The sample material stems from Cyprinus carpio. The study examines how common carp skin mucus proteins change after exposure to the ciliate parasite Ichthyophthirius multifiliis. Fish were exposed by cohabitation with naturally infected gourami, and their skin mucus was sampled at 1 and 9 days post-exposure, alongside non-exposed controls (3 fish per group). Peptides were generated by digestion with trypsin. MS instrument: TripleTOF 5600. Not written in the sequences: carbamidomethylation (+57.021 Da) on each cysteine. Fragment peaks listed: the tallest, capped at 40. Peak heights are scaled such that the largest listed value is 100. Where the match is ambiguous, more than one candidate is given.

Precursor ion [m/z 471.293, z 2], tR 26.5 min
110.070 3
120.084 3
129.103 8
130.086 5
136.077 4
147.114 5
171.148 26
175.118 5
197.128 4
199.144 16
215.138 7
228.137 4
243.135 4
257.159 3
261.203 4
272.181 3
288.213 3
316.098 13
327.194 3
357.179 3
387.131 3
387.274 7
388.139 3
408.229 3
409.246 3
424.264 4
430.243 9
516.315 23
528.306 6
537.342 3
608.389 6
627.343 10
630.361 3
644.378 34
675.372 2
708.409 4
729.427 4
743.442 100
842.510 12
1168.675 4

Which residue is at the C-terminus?
Arginine, written R.

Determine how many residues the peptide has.
Its length is 8 residues.

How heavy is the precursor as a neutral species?
First m/z − 1.00728, then × 2: 940.571 Da.

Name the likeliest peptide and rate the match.
VVVQEIVR, almost certain

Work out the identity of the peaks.
171.148 is a2; 175.118 is y1; 199.144 is b2; 215.138 is internal EI-CO; 243.135 is internal EI; 257.159 is y2-NH3; 357.179 is internal VQE; 387.274 is y3; 409.246 is b4-NH3; 516.315 is y4; 627.343 is y5-NH3; 644.378 is y5; 743.442 is y6; 842.510 is y7

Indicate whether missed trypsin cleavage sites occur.
None.

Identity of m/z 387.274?
The peak at m/z 387.274 is y3: the last 3 residues (IVR), charge 1+.

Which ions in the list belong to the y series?
y1, y3, y4, y5, y6 and y7.

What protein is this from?
Envoplakin b (A0A8C1L8S4), residues 1358 to 1365; it is shared, with other genes numbering 8.